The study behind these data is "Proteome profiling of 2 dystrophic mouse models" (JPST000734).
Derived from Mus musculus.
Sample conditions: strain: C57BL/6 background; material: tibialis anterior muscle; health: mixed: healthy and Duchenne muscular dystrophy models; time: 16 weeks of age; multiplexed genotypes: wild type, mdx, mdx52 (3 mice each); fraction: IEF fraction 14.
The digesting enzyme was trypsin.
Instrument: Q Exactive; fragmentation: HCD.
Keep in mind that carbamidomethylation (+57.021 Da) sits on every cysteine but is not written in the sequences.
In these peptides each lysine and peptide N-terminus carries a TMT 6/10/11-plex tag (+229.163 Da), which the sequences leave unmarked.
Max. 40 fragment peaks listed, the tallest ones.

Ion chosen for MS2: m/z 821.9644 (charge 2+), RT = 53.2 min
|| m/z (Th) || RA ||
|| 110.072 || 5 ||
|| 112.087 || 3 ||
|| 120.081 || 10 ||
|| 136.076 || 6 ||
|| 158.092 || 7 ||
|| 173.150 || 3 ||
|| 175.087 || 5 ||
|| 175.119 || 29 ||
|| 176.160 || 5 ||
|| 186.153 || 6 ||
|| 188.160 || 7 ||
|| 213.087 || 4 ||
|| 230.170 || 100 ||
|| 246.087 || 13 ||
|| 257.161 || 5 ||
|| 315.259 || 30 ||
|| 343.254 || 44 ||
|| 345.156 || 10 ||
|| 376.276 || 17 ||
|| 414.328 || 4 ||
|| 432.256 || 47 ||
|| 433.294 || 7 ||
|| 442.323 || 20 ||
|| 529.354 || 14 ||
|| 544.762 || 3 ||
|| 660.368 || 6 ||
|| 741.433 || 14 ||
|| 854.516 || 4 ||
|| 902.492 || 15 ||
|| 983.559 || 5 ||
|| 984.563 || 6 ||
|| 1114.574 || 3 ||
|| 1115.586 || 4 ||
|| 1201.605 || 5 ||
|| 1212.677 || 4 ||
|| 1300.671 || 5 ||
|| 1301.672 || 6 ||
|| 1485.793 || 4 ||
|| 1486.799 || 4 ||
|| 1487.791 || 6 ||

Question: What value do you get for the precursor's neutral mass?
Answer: Using (m/z − 1.00728) × 2, the mass is 1641.914 Da.

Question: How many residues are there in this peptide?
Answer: It has 13 residues.

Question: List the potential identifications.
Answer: IVSPDLQ(+0.98)LDASVR
Match confidence: 99%

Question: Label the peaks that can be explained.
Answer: 175.119 y1+, 432.256 y4+, 660.368 y6+, 902.492 y8+, 1114.574 y10+, 1201.605 y11+, 1300.671 y12+, 343.254 b1+, 442.323 b2+, 529.354 b3+, 741.433 b5+, 854.516 b6+, 983.559 b7+, 158.092 y1-NH3+, 257.161 y2-NH3+, 315.259 a1+, 414.328 a2+, 213.087 int. PD, 112.087 Imm-R-NH3, 230.170 cleaved tag, 984.563 b7+ isotope, 1115.586 y10+ isotope, 1301.672 y12+ isotope

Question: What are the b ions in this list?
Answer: b1, b2, b3, b5, b6 and b7.

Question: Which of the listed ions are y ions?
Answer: y1, y4, y6, y8, y10, y11 and y12.

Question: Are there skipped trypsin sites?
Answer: Missed sites: 0.

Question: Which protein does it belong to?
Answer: Titin (Ttn, A2ASS6), residues 18308 to 18320.